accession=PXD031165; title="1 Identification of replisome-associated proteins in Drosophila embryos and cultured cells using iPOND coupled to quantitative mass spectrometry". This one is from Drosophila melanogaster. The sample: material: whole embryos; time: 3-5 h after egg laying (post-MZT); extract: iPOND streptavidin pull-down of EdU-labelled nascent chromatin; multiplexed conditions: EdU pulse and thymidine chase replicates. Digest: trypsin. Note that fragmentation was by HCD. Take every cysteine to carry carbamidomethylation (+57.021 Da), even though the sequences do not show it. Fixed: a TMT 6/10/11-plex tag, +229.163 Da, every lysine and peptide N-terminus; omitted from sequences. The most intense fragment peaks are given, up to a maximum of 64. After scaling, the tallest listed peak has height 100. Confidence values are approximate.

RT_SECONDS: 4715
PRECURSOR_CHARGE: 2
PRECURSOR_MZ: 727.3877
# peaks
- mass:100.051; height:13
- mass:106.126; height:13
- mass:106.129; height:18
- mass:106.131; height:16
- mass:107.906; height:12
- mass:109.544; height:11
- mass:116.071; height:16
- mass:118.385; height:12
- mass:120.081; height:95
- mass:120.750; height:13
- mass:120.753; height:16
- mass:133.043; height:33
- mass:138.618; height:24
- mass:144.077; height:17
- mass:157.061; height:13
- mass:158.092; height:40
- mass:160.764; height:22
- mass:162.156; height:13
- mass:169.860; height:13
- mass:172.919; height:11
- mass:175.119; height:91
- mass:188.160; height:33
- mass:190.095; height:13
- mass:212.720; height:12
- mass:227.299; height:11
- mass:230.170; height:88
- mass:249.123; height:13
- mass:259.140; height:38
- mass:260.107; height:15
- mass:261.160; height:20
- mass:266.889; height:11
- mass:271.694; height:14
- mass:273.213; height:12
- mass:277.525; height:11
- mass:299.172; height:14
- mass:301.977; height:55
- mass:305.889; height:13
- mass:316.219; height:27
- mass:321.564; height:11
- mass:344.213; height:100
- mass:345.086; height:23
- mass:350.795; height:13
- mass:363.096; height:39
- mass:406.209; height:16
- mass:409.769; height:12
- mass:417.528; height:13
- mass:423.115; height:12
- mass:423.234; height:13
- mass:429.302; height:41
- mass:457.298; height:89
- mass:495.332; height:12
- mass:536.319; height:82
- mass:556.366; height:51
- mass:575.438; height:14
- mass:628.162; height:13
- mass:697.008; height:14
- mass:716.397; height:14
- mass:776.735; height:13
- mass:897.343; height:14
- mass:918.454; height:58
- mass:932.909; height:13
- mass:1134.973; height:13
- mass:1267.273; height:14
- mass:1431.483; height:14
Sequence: NLVCSDLFTR
Estimated confidence: 99%
Formula: C60[13C]4H105N16[15N]O19S; Monoisotopic mass: 1452.7598 Da; Mass error: +0.7 ppm; Matched intensity: 60%; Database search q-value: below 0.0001; Source protein: ATP-dependent RNA helicase me31b (me31B, P23128); Taxon: Drosophila melanogaster; Residues whose order the peaks leave open: S5-D6, F8-T9
Assignments: 344.21 b1; 120.08 immonium F; 175.12 y1; 457.30 b2; 230.17 whole tag; 536.32 y4; 918.45 b6; 556.37 b3; 429.30 a2; 158.09 y1-NH3; 363.10 int CSD; 259.14 y2-NH3; 133.04 immonium C(cam); 316.22 a1; 345.09 int CSD-H2O; 261.16 int LF; 406.21 y3-NH3; 260.11 int VC; 716.40 b4; 423.23 y3; 249.12 int FT